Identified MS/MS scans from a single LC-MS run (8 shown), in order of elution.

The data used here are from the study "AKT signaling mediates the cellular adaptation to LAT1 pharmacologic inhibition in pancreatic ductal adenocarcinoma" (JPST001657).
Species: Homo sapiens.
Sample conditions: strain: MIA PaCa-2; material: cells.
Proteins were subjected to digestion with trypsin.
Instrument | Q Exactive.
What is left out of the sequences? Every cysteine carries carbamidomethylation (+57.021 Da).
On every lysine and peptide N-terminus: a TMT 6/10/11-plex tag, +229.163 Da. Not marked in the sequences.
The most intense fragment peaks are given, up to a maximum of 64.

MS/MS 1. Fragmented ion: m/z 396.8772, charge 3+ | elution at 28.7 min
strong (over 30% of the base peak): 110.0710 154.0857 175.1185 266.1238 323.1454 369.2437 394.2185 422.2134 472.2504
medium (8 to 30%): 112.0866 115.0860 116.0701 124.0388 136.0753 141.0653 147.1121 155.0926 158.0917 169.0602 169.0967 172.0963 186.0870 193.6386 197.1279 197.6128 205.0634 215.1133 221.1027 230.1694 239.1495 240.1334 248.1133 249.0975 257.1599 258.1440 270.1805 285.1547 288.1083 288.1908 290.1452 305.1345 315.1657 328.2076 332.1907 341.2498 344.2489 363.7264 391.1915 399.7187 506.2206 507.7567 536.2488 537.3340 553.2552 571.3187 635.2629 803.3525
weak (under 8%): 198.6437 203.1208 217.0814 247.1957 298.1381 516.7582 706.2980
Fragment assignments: 175.1185 -> y1 +R | 290.1452 -> y2 +D | 391.1915 -> y3 +T | 506.2206 -> y4 +D | 635.2629 -> y5 +E | 706.2980 -> y6 +A | 803.3525 -> y7 +P | 193.6386 -> b1(2+) +R | 399.7187 -> b5(2+) | 507.7567 -> b7(2+) +TD | 158.0917 -> y1-NH3 | 537.3340 -> b3-NH3 | 112.0866 -> immonium R-NH3 | 230.1694 -> whole tag
Hits:
* RPAEDTDR (almost certain)
Mods: only the fixed ones
Error: +0.0 ppm
Share of listed intensity explained: 20%
Bonds covered: 7 of 7
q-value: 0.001
Protein's organism: Homo sapiens

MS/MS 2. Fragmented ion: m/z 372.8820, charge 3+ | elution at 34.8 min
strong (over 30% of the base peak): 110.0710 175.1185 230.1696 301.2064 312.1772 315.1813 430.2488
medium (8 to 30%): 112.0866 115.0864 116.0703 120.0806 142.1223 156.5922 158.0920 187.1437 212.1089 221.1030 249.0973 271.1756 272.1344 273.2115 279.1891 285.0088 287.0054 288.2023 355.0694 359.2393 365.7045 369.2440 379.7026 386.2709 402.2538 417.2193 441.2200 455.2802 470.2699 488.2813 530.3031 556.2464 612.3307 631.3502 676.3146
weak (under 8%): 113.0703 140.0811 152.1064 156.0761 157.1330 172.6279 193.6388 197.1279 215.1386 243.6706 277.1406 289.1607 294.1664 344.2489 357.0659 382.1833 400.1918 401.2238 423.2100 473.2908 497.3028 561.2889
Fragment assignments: 175.1185 -> y1 +R | 288.2023 -> y2 +L | 359.2393 -> y3 +A | 488.2813 -> y4 +E | 386.2709 -> b1 +R | 193.6388 -> b1(2+) | 315.1813 -> b3(2+) +QD | 379.7026 -> b4(2+) +E | 158.0920 -> y1-NH3 | 271.1756 -> y2-NH3 | 470.2699 -> y4-H2O | 497.3028 -> b2-NH3 | 612.3307 -> b3-NH3 | 112.0866 -> immonium R-NH3 | 230.1696 -> whole tag
Hits:
* RQDEALR (almost certain)
Mods: only the fixed ones
Error: -0.8 ppm
Share of listed intensity explained: 32%
Bonds covered: 5 of 6
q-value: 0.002
Protein's organism: Homo sapiens
Probably co-isolated: AEMDEHR, 3+, precursor 372.85. Ions: 312.1772 -> y2 | 430.2488 -> b2 | 441.2200 -> y3 | 556.2464 -> y4 | 561.2889 -> b3 | 676.3146 -> b4

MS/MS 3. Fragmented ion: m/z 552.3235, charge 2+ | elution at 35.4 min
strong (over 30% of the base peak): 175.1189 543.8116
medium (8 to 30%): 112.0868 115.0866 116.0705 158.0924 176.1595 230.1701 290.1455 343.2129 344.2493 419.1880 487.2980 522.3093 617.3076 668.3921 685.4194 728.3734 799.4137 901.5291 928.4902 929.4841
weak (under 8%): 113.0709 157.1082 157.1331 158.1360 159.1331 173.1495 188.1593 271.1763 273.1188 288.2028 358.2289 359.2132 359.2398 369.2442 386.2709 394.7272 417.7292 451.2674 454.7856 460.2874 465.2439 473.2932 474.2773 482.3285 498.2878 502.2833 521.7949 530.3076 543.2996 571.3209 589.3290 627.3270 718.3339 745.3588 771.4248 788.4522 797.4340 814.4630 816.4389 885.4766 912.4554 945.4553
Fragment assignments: 175.1189 -> y1 +R | 288.2028 -> y2 +I | 359.2398 -> y3 +A | 460.2874 -> y4 +T | 589.3290 -> y5 +E | 359.2132 -> b1 +E | 816.4389 -> b5 | 157.1082 -> y1-H2O | 158.0924 -> y1-NH3 | 271.1763 -> y2-NH3 | 571.3209 -> y5-H2O | 498.2878 -> b2-NH3 | 627.3270 -> b3-NH3 | 728.3734 -> b4-NH3 | 799.4137 -> b5-NH3 | 543.8116 -> precursor-NH3(2+) | 112.0868 -> immonium R-NH3 | 230.1701 -> whole tag
Hits:
* ERETAIR (almost certain)
Mods: only the fixed ones
Error: +2.4 ppm
Share of listed intensity explained: 45%
Bonds covered: 6 of 6
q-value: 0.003
Protein's organism: Homo sapiens

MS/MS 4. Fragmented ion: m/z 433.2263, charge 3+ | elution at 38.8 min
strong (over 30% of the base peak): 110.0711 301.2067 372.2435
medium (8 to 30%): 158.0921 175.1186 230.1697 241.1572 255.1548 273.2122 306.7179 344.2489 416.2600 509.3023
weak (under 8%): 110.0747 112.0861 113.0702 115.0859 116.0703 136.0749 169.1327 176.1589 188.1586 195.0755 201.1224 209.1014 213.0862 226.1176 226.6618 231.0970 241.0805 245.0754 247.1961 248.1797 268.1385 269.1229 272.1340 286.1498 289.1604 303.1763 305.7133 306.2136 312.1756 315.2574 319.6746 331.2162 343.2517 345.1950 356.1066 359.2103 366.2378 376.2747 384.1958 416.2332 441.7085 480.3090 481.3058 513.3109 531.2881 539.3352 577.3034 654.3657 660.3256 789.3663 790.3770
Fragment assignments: 175.1186 -> y1 +R | 303.1763 -> y2 +Q | 416.2600 -> y3 +L | 531.2881 -> y4 +D | 660.3256 -> y5 +E | 789.3663 -> y6 +E | 301.2067 -> b1 +A | 372.2435 -> b2 +A | 509.3023 -> b3 +H | 255.1548 -> b3(2+) | 319.6746 -> b4(2+) +E | 384.1958 -> b5(2+) +E | 441.7085 -> b6(2+) +D | 158.0921 -> y1-NH3 | 286.1498 -> y2-NH3 | 273.2122 -> a1 | 344.2489 -> a2 | 481.3058 -> a3 | 209.1014 -> internal-AH | 245.0754 -> internal-ED | 110.0711 -> immonium H | 112.0861 -> immonium R-NH3 | 230.1697 -> whole tag
Hits:
* AAHEEDLQR (almost certain)
Mods: only the fixed ones
Error: -4.2 ppm
Share of listed intensity explained: 71%
Bonds covered: 8 of 8
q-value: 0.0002
Protein's organism: Homo sapiens

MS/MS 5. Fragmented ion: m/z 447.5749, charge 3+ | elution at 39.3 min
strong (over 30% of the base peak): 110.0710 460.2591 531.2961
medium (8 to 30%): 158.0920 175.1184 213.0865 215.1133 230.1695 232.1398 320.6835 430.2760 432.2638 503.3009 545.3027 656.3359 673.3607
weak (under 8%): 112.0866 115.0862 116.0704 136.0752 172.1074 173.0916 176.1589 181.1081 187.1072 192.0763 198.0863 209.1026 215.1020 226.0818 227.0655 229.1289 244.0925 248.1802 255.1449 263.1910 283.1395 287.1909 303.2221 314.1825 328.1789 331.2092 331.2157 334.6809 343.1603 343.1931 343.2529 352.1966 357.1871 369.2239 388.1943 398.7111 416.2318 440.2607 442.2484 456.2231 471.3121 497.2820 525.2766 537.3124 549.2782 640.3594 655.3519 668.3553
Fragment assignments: 175.1184 -> y1 +R | 232.1398 -> y2 +G | 331.2092 -> y3 +V | 430.2760 -> y4 +V | 545.3027 -> y5 +D | 673.3607 -> y6 +Q | 331.2157 -> b1 +T | 460.2591 -> b2 +E | 531.2961 -> b3 +A | 668.3553 -> b4 +H | 334.6809 -> b4(2+) | 398.7111 -> b5(2+) +Q | 456.2231 -> b6(2+) +D | 158.0920 -> y1-NH3 | 215.1133 -> y2-NH3 | 314.1825 -> y3-NH3 | 655.3519 -> y6-H2O | 656.3359 -> y6-NH3 | 328.1789 -> y6-H2O(2+) | 442.2484 -> b2-H2O | 303.2221 -> a1 | 432.2638 -> a2 | 503.3009 -> a3 | 640.3594 -> a4 | 181.1081 -> internal-AH-CO | 187.1072 -> internal-DV-CO | 209.1026 -> internal-AH | 215.1020 -> internal-DV | 244.0925 -> internal-QD | 343.1603 -> internal-QDV | 110.0710 -> immonium H | 112.0866 -> immonium R-NH3 | 230.1695 -> whole tag
Hits:
* TEAHQDVVGR (almost certain)
Mods: only the fixed ones
Error: -1.4 ppm
Share of listed intensity explained: 79%
Bonds covered: 9 of 9
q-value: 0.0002
Protein's organism: Homo sapiens

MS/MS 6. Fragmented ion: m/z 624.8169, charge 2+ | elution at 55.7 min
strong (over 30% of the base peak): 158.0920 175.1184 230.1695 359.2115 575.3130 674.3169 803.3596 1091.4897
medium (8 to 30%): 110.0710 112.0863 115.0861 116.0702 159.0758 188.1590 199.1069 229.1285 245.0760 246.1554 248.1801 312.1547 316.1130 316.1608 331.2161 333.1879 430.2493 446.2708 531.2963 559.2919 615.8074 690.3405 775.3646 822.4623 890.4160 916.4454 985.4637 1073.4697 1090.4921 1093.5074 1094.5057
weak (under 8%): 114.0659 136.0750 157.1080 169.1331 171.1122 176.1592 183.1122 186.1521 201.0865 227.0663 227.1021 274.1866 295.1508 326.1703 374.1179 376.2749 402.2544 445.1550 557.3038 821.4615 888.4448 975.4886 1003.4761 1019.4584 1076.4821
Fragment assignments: 175.1184 -> y1 +R | 246.1554 -> y2 +A | 333.1879 -> y3 +S | 446.2708 -> y4 +L | 575.3130 -> y5 +E | 690.3405 -> y6 +D | 890.4160 -> y8 +AE | 359.2115 -> b1 +E | 430.2493 -> b2 +A | 559.2919 -> b3 +E | 674.3169 -> b4 +D | 803.3596 -> b5 +E | 916.4454 -> b6 +L | 1003.4761 -> b7 +S | 157.1080 -> y1-H2O | 158.0920 -> y1-NH3 | 229.1285 -> y2-NH3 | 316.1608 -> y3-NH3 | 557.3038 -> y5-H2O | 985.4637 -> b7-H2O | 331.2161 -> a1 | 402.2544 -> a2 | 531.2963 -> a3 | 775.3646 -> a5 | 888.4448 -> a6 | 615.8074 -> precursor-H2O(2+) | 159.0758 -> internal-SA | 201.0865 -> internal-AE | 227.0663 -> internal-ED-H2O | 245.0760 -> internal-ED | 316.1130 -> internal-AED | 374.1179 -> internal-EDE | 445.1550 -> internal-AEDE | 112.0863 -> immonium R-NH3 | 230.1695 -> whole tag
Hits:
* EAEDELSAR (almost certain)
Mods: only the fixed ones
Error: -0.3 ppm
Share of listed intensity explained: 73%
Bonds covered: 8 of 8
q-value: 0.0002
Protein's organism: Homo sapiens

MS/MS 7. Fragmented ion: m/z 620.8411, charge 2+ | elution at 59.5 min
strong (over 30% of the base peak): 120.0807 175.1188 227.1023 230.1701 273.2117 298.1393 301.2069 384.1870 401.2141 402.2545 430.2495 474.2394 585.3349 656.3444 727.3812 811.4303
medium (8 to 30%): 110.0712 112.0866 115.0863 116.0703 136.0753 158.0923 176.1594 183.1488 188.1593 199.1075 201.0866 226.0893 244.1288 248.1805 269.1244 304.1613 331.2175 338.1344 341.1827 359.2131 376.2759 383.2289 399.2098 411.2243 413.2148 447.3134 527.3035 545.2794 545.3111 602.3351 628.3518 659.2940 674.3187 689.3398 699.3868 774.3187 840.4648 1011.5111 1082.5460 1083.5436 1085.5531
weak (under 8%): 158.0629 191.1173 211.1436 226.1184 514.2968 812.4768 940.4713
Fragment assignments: 175.1188 -> y1 +R | 304.1613 -> y2 +E | 401.2141 -> y3 +P | 514.2968 -> y4 +I | 585.3349 -> y5 +A | 811.4303 -> y7 +PE | 940.4713 -> y8 +E | 301.2069 -> b1 +A | 430.2495 -> b2 +E | 527.3035 -> b3 +P | 656.3444 -> b4 +E | 727.3812 -> b5 +A | 840.4648 -> b6 +I | 158.0923 -> y1-NH3 | 384.1870 -> y3-NH3 | 273.2117 -> a1 | 402.2545 -> a2 | 628.3518 -> a4 | 699.3868 -> a5 | 183.1488 -> internal-IP-CO | 199.1075 -> internal-EP-CO | 201.0866 -> internal-EA | 211.1436 -> internal-IP | 227.1023 -> internal-EP | 298.1393 -> internal-PEA | 411.2243 -> internal-PEAI | 112.0866 -> immonium R-NH3 | 230.1701 -> whole tag
Hits:
* AEPEAIPER (almost certain)
Mods: only the fixed ones
Error: +1.2 ppm
Share of listed intensity explained: 66%
Bonds covered: 8 of 8
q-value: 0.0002
Protein's organism: Homo sapiens

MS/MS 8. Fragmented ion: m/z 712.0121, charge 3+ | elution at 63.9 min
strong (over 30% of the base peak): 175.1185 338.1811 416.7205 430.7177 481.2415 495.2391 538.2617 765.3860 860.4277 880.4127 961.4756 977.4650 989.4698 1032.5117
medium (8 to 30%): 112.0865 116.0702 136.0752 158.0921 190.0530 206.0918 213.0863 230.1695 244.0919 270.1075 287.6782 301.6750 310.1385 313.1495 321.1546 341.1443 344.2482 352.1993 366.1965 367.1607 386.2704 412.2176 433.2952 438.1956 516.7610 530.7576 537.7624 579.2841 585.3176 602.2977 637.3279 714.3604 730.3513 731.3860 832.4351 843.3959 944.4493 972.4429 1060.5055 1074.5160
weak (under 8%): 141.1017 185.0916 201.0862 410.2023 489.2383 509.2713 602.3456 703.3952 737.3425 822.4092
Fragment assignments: 175.1185 -> y1 +R | 338.1811 -> y2 +Y | 538.2617 -> y4 +AE | 637.3279 -> y5 +V | 765.3860 -> y7 +GA | 880.4127 -> y8 +D | 977.4650 -> y9 +P | 489.2383 -> y9(2+) | 1074.5160 -> y10 +P | 537.7624 -> y10(2+) | 386.2704 -> b1 +R | 602.3456 -> b3 +SE | 301.6750 -> b3(2+) | 731.3860 -> b4 +E | 366.1965 -> b4(2+) | 860.4277 -> b5 +E | 430.7177 -> b5(2+) | 989.4698 -> b6 +E | 495.2391 -> b6(2+) | 1060.5055 -> b7 +A | 530.7576 -> b7(2+) | 579.2841 -> b8(2+) +P | 158.0921 -> y1-NH3 | 321.1546 -> y2-NH3 | 585.3176 -> b3-NH3 | 714.3604 -> b4-NH3 | 843.3959 -> b5-NH3 | 972.4429 -> b6-NH3 | 703.3952 -> a4 | 832.4351 -> a5 | 961.4756 -> a6 | 1032.5117 -> a7 | 185.0916 -> internal-PD-CO | 201.0862 -> internal-EA | 213.0863 -> internal-PD | 244.0919 -> internal-DGA | 270.1075 -> internal-PDG | 310.1385 -> internal-PPD | 341.1443 -> internal-PDGA | 367.1607 -> internal-PPDG | 438.1956 -> internal-PPDGA | 112.0865 -> immonium R-NH3 | 136.0752 -> immonium Y | 230.1695 -> whole tag
Hits:
* RSEEEEAPPDGAVAEYR (almost certain)
Mods: only the fixed ones
Error: -1.5 ppm
Share of listed intensity explained: 79%
Bonds covered: 13 of 16
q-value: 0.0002
Protein's organism: Homo sapiens